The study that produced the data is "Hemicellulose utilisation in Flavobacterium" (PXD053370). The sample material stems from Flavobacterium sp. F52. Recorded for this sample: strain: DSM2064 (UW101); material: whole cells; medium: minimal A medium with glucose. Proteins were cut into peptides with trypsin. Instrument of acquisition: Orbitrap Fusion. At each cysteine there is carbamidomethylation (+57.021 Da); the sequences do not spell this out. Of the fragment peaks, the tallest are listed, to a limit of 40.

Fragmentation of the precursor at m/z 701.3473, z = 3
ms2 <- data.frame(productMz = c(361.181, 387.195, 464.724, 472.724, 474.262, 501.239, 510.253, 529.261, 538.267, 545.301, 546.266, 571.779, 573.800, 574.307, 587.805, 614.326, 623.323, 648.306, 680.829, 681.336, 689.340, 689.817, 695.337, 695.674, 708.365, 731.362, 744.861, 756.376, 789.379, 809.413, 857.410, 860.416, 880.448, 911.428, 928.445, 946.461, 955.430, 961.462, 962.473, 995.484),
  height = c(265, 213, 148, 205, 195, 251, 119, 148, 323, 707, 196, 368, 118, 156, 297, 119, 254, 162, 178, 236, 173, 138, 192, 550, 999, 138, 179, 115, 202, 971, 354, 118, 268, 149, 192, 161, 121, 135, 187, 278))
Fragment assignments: 387.195 y3; 501.239 y4; 614.326 y5; 857.410 y7; 928.445 y8; 464.724 y8++; 946.461 y17++; 538.267 b10++; 587.805 b11++; 623.323 b12++; 680.829 b13++; 744.861 b14++; 911.428 y8-NH3; 529.261 b10-H2O++; 695.337 p-H2O+++; 695.674 p-NH3+++; 681.336 b13++ 13C
Proposed peptides:
* [Delta:H(2)C(2)]-IAAFHHDLSGVADQLNPDR (confidence 30%)
* FKNNNGIATFNATYALGER picked at isotope +1 (confidence 25%)
The evidence is split between these peptides.